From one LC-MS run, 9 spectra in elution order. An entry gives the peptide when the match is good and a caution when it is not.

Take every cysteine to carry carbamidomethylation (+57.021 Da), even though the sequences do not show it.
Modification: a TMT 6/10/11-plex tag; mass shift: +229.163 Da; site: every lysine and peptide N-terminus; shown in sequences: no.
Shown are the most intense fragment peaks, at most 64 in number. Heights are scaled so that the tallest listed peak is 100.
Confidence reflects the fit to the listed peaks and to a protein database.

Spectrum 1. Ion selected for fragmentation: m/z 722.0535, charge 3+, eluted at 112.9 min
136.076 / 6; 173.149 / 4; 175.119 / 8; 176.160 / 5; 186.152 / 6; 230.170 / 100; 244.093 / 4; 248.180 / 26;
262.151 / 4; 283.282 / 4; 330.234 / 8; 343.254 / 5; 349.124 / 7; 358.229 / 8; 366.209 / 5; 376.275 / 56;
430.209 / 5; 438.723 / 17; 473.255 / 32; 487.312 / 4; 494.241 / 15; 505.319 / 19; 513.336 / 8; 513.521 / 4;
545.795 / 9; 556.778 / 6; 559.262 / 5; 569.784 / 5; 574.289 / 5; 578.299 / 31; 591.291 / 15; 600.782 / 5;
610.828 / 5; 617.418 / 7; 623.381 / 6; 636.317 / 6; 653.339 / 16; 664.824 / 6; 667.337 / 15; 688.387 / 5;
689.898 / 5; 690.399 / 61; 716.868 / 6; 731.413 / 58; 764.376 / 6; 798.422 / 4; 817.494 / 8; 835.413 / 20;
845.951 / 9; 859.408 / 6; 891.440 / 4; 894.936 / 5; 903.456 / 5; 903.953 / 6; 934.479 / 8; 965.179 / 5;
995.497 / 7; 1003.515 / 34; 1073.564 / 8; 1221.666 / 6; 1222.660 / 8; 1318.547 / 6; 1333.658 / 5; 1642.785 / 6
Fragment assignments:
y1 +K 376.275
y2 +E 505.319
y4 +PE 731.413
y4^2+ 366.209
y7 +NEV 1073.564
y12^2+ 845.951
y13^2+ +D 903.456
b1 +Q 358.229
b2 +D 473.255
b3 +Y 636.317
b4 +Q 764.376
b5 +A 835.413
b6 +V 934.479
b7^2+ +R 545.795
b9 +NE 1333.658
b9^2+ 667.337
b10^2+ +V 716.868
y2-H2O 487.312
a1 330.234
immonium Y 136.076
cleaved tag 230.170
y13^2+ iso1 903.953
Top hit: QDYQAVRNEVPEEK with an M+1 precursor
Confidence in the match: 0.99
Close rivals: nothing close
Intensity explained: 50%; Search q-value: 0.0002; Protein's organism: Homo sapiens; Residues whose order the peaks leave open: N8-E9, P11-E12

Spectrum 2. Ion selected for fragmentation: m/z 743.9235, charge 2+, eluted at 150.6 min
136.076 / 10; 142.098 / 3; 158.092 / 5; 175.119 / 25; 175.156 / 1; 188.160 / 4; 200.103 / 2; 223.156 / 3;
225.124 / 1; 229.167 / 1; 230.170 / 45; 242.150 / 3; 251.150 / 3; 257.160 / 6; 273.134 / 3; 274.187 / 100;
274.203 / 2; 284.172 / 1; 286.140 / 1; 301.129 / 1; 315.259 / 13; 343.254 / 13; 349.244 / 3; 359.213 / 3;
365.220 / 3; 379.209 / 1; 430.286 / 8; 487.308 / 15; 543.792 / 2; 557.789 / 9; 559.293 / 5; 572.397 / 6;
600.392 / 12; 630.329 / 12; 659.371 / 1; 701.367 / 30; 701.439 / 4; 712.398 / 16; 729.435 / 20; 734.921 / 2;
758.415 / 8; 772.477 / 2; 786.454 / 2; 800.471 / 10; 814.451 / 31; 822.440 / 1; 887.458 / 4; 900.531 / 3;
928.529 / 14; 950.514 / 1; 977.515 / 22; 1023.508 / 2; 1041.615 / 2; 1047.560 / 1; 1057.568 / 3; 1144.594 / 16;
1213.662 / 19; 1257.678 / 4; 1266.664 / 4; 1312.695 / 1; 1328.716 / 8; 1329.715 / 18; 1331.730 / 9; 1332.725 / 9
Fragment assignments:
y1 +R 175.119
y2 +V 274.187
y7 758.415
y8 +E 887.458
y10 +GI 1057.568
y11 +S 1144.594
b1 +I 343.254
b2 +S 430.286
b3 +G 487.308
b4 +I 600.392
b5 +E 729.435
b6 +A 800.471
b7 +Q 928.529
b8 +L 1041.615
b10 +GD 1213.662
y1-NH3 158.092
y2-NH3 257.160
a1 315.259
a4 572.397
a5 701.439
a6 772.477
a7 900.531
prec-H2O^2+ 734.921
int(AQ) 200.103
int(QL) 242.150
int(LGD) 286.140
cleaved tag 230.170
Top hit: ISGIEAQLGDVR
Confidence in the match: 0.99
Close rivals: nothing close
Intensity explained: 61%; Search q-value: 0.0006; Protein's organism: Homo sapiens; Residues whose order the peaks leave open: G9-D10

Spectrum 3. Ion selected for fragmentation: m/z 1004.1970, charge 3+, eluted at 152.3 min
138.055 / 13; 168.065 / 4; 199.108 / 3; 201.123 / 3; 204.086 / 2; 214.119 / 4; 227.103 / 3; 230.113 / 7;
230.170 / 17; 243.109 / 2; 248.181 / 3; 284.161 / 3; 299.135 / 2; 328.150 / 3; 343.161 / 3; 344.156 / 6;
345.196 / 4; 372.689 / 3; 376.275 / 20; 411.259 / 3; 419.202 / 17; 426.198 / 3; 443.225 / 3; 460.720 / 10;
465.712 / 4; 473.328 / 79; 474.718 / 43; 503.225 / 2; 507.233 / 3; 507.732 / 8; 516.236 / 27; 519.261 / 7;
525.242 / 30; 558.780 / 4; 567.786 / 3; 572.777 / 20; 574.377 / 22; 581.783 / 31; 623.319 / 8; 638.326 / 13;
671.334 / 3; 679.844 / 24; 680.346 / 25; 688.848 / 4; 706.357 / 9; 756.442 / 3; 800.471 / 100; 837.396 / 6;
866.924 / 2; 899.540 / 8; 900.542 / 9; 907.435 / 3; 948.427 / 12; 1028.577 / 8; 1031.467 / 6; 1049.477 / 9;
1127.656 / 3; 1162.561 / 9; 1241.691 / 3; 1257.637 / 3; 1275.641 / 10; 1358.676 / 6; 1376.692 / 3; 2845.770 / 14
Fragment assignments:
y1 +K 376.275
y2 +P 473.328
y3 +T 574.377
y5 +PE 800.471
y6 +V 899.540
y7 +E 1028.577
y8 +V 1127.656
y9 +N 1241.691
b1 +D 345.196
b3 +SS 519.261
b7-CH4SO 948.427
b8-CH4SO 1049.477
b9-CH4SO 1162.561
b10-CH4SO 1275.641
b11-CH4SO 1376.692
int(PET) 328.150
int(NVE) 343.161
int(TQN) 344.156
int(VTQN) 443.225
cleaved tag 230.170
y6 iso1 900.542
Top hit: DSSSM(ox)MQTLLTVTQNVEVPETPK with an M+1 precursor
Confidence in the match: 0.45
Close rivals: DSSSMM(ox)QTLLTVTQNVEVPETPK with an M+1 precursor [0.40]
Too few site-determining ions to place the modification firmly.
Protein's organism: Homo sapiens

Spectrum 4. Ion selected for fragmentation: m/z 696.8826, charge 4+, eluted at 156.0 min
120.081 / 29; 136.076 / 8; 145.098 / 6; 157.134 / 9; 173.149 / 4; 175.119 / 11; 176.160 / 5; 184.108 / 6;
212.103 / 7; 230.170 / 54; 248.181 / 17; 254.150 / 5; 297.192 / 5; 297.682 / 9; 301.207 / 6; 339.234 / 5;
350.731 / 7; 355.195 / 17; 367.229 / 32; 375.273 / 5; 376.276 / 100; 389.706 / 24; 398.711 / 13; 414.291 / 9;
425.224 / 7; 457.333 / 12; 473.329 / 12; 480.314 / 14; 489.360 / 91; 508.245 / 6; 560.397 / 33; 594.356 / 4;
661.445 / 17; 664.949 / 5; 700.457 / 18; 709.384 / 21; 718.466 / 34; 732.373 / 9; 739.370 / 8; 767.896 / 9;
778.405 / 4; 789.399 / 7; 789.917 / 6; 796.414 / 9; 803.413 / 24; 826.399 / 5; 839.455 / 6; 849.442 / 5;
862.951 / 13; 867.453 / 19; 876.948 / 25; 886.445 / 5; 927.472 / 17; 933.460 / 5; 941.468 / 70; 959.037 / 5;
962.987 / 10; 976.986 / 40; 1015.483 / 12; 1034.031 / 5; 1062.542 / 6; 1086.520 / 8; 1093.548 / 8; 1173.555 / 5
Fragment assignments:
y1 +K 376.276
y2 +L 489.360
y3 +A 560.397
y4 +T 661.445
y5 +G 718.466
y16^2+ 959.037
b1 +H 367.229
b2 +I 480.314
b3 +N 594.356
b3^2+ 297.682
b4 +D 709.384
b4^2+ 355.195
b5 +S 796.414
b5^2+ 398.711
b6 +A 867.453
b8 +PE 1093.548
b11^2+ +VRD 732.373
b12^2+ +A 767.896
b13^2+ +A 803.413
b14^2+ +F 876.948
b15^2+ +E 941.468
b16^2+ +A 976.986
y5-H2O 700.457
y5-H2O^2+ 350.731
b5-H2O 778.405
b5-H2O^2+ 389.706
b6-H2O 849.442
b6-H2O^2+ 425.224
a1 339.234
a6 839.455
immonium F 120.081
cleaved tag 230.170
Top hit: HINDSAPEVRDAAFEALGTALK with an M+1 precursor
Confidence in the match: 0.99
Close rivals: nothing close
Intensity explained: 75%; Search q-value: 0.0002; Protein's organism: Homo sapiens; Residues whose order the peaks leave open: P7-E8, V9-D11

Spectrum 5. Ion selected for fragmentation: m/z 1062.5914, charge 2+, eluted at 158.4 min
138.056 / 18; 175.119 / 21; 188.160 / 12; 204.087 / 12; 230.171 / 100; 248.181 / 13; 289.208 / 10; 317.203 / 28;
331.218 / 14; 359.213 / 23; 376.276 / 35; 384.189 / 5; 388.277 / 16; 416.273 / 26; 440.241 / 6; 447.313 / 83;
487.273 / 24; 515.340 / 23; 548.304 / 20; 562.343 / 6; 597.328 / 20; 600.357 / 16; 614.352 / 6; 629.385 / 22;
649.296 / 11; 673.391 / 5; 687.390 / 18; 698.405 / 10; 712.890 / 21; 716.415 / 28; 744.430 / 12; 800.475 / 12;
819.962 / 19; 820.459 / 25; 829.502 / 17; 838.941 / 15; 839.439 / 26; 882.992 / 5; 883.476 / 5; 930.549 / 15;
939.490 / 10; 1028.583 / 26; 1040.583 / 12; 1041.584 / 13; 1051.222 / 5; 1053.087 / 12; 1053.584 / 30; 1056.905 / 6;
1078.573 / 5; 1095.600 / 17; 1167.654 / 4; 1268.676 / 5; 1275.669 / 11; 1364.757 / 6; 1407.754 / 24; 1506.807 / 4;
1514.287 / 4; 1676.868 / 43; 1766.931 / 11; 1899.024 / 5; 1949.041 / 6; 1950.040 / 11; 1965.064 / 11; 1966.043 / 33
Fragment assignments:
y1 +K 376.276
y2 +A 447.313
y3 +D 562.343
y7 1095.600
y7^2+ 548.304
y13^2+ 882.992
b1 +E 359.213
b2 +Q 487.273
b3 +L 600.357
b4 +S 687.390
b5 +L 800.475
b7 +LD 1028.583
b12 1676.868
b12^2+ 838.941
y7-NH3 1078.573
y11-NH3 1506.807
b8-NH3 1167.654
a1 331.218
prec-H2O^2+ 1053.087
prec-NH3^2+ 1053.584
cleaved tag 230.171
b12^2+ iso1 839.439
Top hit: EQLSLLDRFTEDAK with an M+1 precursor
Confidence in the match: 0.99
Close rivals: nothing close
Intensity explained: 48%; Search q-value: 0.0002; Protein's organism: Homo sapiens; Residues whose order the peaks leave open: L6-D7, R8-E11

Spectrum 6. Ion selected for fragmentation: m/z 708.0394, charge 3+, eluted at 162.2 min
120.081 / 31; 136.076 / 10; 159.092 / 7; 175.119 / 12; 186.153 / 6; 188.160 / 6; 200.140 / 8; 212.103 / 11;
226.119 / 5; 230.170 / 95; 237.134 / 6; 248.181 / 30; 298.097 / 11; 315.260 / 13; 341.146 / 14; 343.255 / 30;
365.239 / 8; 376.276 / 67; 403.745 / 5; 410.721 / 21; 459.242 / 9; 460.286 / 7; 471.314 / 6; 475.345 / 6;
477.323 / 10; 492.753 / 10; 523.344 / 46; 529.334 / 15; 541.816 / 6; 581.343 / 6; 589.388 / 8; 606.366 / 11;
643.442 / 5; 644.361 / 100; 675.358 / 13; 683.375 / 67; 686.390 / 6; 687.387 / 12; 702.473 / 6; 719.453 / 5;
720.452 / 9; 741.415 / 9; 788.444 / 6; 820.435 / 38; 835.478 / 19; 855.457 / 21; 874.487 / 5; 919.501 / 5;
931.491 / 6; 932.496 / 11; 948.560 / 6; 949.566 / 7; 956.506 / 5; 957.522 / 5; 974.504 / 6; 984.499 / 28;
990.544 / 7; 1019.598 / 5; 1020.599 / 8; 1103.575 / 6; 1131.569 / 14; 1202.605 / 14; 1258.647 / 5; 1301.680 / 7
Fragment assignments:
y1 +K 376.276
y2 +F 523.344
y3 +C 683.375
y4 +H 820.435
y4^2+ 410.721
y5 +V 919.501
y6 +A 990.544
b1 +L 343.255
b2 +W 529.334
b3 +D 644.361
b4 +P 741.415
b5 +N 855.457
b6 +E 984.499
b7 +F 1131.569
b8 +A 1202.605
b9 +V 1301.680
a1 315.260
a6 956.506
a7 1103.575
int(PN) 212.103
int(VH) 237.134
int(HC) 298.097
int(PNE) 341.146
immonium F 120.081
immonium W 159.092
cleaved tag 230.170
Top hit: LWDPNEFAVHCFK with an M+1 precursor
Confidence in the match: 0.99
Close rivals: nothing close
Intensity explained: 69%; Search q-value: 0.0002; Protein's organism: Homo sapiens; Residues whose order the peaks leave open: none

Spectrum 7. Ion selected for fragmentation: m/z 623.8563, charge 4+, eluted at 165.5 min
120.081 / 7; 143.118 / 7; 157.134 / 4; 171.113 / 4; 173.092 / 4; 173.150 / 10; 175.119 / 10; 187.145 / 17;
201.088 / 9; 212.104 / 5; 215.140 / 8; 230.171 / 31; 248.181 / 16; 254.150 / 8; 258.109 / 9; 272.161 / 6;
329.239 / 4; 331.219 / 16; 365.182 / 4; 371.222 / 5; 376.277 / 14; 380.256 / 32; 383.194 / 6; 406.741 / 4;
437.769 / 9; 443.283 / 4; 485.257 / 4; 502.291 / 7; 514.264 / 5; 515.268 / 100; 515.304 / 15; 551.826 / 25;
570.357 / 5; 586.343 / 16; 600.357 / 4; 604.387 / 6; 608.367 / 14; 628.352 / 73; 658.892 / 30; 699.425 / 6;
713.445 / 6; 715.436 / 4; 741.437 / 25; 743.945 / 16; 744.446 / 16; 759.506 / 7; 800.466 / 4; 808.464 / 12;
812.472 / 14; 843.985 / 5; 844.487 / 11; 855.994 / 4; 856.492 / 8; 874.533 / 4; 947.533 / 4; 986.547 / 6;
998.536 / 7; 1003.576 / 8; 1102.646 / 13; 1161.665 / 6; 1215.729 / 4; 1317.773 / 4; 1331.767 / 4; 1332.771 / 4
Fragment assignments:
y1 +R 175.119
y4 +INK 759.506
y4^2+ 380.256
y5 +D 874.533
y5^2+ 437.769
y6 +E 1003.576
y6^2+ 502.291
y7 +V 1102.646
y7^2+ 551.826
y8 +I 1215.729
y8^2+ 608.367
y9^2+ +T 658.892
y10^2+ +I 715.436
y11^2+ +G 743.945
y12^2+ +E 808.464
y13^2+ +A 843.985
y6-NH3 986.547
b3-CH4SO 515.268
b4-CH4SO 628.352
b5-CH4SO 741.437
b6-CH4SO 812.472
b8-CH4SO 998.536
int(GIT-H2O) 254.150
int(AEG) 258.109
int(GIT) 272.161
cleaved tag 230.171
y11^2+ iso1 744.446
y13^2+ iso1 844.487
Top hit: M(ox)SDILAEGITIVEDINKR with an M+1 precursor
Confidence in the match: 0.90
Close rivals: nothing close
Intensity explained: 67%; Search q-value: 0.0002; Protein's organism: Homo sapiens; Residues whose order the peaks leave open: M1-L5, I15-K17

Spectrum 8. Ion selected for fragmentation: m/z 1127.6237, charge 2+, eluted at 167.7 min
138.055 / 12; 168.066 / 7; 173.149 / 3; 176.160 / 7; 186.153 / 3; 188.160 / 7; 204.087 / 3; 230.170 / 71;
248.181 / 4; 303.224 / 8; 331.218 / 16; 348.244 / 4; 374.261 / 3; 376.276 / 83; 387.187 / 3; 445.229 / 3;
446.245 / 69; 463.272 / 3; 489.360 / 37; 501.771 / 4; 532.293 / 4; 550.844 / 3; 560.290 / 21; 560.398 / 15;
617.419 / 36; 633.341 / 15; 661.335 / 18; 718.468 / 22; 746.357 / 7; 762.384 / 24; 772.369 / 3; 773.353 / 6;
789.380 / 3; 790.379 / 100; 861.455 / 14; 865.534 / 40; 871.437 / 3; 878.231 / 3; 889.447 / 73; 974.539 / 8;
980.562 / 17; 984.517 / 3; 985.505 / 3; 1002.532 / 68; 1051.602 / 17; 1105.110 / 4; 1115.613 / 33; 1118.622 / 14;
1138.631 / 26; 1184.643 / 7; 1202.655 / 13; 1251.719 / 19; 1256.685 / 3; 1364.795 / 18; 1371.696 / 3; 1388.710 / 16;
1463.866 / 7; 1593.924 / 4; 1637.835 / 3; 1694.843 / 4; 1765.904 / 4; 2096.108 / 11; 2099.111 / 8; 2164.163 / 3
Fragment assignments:
y1 +K 376.276
y2 +I 489.360
y3 +A 560.398
y4 +G 617.419
y5 +T 718.468
y6 +F 865.534
y7 +D 980.562
y8 +A 1051.602
y9 +S 1138.631
y10 +L 1251.719
y11 +L 1364.795
y12 +V 1463.866
b1 +T 331.218
b2 +D 446.245
b3 +N 560.290
b4 +T 661.335
b5 +E 790.379
b6 +V 889.447
b7 +L 1002.532
b8 +L 1115.613
b9 +S 1202.655
b11 +AD 1388.710
b5-H2O 772.369
b5-NH3 773.353
b6-H2O 871.437
b7-H2O 984.517
b7-NH3 985.505
b9-H2O 1184.643
b11-NH3 1371.696
a1 303.224
a3 532.293
a4 633.341
a5 762.384
a6 861.455
a7 974.539
int(LSAD) 387.187
cleaved tag 230.170
Top hit: TDNTEVLLSADFTGAIK with an M+1 precursor
Confidence in the match: 0.99
Close rivals: nothing close
Intensity explained: 87%; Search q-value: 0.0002; Protein's organism: Homo sapiens; Residues whose order the peaks leave open: none

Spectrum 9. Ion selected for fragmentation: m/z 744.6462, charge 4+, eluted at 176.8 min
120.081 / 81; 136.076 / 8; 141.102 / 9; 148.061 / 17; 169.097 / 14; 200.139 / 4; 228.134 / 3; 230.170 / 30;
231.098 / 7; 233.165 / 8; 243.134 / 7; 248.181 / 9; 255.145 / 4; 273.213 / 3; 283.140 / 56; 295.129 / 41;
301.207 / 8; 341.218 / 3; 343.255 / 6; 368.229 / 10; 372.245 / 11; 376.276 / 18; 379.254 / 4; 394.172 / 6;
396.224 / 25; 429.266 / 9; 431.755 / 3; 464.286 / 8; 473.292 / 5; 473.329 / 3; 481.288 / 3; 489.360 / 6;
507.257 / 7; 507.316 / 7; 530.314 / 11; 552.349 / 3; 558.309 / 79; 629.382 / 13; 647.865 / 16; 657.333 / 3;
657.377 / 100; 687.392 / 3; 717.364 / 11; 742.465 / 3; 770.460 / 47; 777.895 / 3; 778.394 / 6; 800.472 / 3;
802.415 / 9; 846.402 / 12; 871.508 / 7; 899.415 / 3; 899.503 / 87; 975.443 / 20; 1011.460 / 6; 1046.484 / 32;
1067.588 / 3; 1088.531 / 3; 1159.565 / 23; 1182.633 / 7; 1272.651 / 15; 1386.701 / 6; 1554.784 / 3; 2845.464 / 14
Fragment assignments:
y1 +E 148.061
y2 +F 295.129
b1 +A 301.207
b2 +A 372.245
b3 +G 429.266
b4 +E 558.309
b5 +V 657.377
b6 +L 770.460
b7 +E 899.503
b9 +PA 1067.588
a1 273.213
a4 530.314
a5 629.382
a6 742.465
a7 871.508
int(PA-CO) 141.102
int(PA) 169.097
int(LE) 243.134
int(KD) 473.292
int(AEEK) 687.392
int(KDED) 717.364
immonium F 120.081
cleaved tag 230.170
Top hit: AAGEVLEPAN(deam)LLAEEKDEDLLFE with an M+1 precursor
Confidence in the match: 0.50
Close rivals: AAGEVLEPANLLAEEKDEDLLFE with an M+2 precursor [0.40]
The extra dalton could be deamidation or an isotope peak.
Protein's organism: Homo sapiens

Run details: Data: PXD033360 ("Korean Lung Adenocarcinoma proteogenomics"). Species sampled: Homo sapiens. Digestion of the proteins employed trypsin. How were the spectra acquired? On Q Exactive, using HCD.